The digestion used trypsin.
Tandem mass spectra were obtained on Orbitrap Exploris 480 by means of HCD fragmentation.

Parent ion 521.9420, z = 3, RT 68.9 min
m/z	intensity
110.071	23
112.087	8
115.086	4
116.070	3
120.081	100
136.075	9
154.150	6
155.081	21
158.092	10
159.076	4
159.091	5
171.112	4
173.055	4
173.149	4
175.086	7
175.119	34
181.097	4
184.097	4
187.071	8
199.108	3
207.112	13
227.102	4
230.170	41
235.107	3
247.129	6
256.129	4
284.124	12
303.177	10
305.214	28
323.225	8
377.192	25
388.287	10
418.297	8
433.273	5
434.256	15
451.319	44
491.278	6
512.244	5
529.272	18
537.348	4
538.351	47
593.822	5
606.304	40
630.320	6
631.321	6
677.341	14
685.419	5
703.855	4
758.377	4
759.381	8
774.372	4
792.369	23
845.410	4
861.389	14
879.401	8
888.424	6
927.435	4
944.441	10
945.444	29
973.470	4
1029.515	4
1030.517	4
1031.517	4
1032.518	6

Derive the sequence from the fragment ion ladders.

Converting the precursor at m/z 521.9420 (3+) to neutral mass gives 1562.804 Da.

y ladder from the C-terminus, baseline water + proton = 19.018:
y1 451.319: +432.301 = K(+304.21)
y2 538.351: +87.032 = S
y3 685.419: +147.068 = F
Whole peptide (MH+) minus the last y ion: 878.39 = a stretch that the mass alone does not identify

b ladder, starting at 1.007 for a proton, read from the N-terminus:
b1 434.256: +433.249 = E with the terminal +304.21
b2 491.278: +57.022 = G
b3 606.304: +115.026 = D
b4 677.341: +71.037 = A
b5 792.369: +115.028 = D
b6 879.401: +87.032 = S
Last b ion to MH+ minus water: 666.40 = a stretch that the mass alone does not identify

matched_peptide = (tmtpro)-EGDADSFSK(tmtpro); calculated_mass = 1562.807 Da.

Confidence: high
Identified fragments:
120.081  F immonium
159.076  internal-DA-CO
173.055  internal-GD
187.071  internal-DA
207.112  internal-SF-CO
235.107  internal-SF
305.214  whole tag
434.256  b1
451.319  y1
491.278  b2
538.351  y2
606.304  b3
677.341  b4
685.419  y3
792.369  b5
861.389  b6-H2O
879.401  b6